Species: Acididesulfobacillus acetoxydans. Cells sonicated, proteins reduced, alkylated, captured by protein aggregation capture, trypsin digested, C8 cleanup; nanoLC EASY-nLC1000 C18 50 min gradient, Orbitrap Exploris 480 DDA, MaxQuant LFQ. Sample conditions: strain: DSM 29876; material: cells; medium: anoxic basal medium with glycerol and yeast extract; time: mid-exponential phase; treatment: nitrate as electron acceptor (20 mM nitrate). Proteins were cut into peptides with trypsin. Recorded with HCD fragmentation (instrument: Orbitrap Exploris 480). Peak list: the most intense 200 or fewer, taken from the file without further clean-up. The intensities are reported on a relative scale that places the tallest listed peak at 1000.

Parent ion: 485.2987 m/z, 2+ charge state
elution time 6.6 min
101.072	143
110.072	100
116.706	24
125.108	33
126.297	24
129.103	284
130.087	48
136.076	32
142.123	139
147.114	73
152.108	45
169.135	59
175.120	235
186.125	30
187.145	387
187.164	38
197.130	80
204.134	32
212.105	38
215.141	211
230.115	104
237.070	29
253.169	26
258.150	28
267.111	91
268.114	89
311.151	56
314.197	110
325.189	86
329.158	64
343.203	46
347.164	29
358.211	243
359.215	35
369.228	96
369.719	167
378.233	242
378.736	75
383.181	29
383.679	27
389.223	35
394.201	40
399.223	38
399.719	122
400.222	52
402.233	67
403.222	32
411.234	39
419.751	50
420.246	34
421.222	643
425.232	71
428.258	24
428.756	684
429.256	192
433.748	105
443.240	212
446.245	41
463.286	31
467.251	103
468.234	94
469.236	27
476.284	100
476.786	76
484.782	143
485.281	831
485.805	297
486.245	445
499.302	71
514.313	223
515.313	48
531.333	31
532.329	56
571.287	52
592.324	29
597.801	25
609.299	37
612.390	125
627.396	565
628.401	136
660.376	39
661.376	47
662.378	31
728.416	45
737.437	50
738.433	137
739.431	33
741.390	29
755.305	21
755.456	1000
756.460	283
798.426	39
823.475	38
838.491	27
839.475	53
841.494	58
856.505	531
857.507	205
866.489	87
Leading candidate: LTQLRPGGK
Chance of being right: 0.99
Modifications: none
Chemical formula: C42H76N14O12
Theoretical neutral mass: 968.5767 Da
Intensity explained: 54%
Taxon: Acididesulfobacillus acetoxydans
Neutral mass: 968.583 Da
Peak identities:
- 147.114: y1
- 204.134: y2
- 358.211: y4
- 514.313: y5
- 627.396: y6
- 755.456: y7
- 378.233: y7(2+)
- 856.505: y8
- 428.756: y8(2+)
- 215.141: b2
- 343.203: b3
- 612.390: b5
- 823.475: b8
- 129.103: y1-H2O
- 130.087: y1-NH3
- 186.125: y2-H2O
- 738.433: y7-NH3
- 369.719: y7-NH3(2+)
- 838.491: y8-H2O
- 839.475: y8-NH3
- 419.751: y8-H2O(2+)
- 420.246: y8-NH3(2+)
- 197.130: b2-H2O
- 325.189: b3-H2O
- 187.145: a2
- 212.105: int(PGG)
- 230.115: int(TQ)
- 499.302: int(TQLR)
- 101.072: imm. Q
- 359.215: y4 13C
- 378.736: y7(2+) 13C
- 429.256: y8(2+) 13C
- 515.313: y5 13C
- 628.401: y6 13C
- 739.431: y7-NH3 13C
- 756.460: y7 13C
- 857.507: y8 13C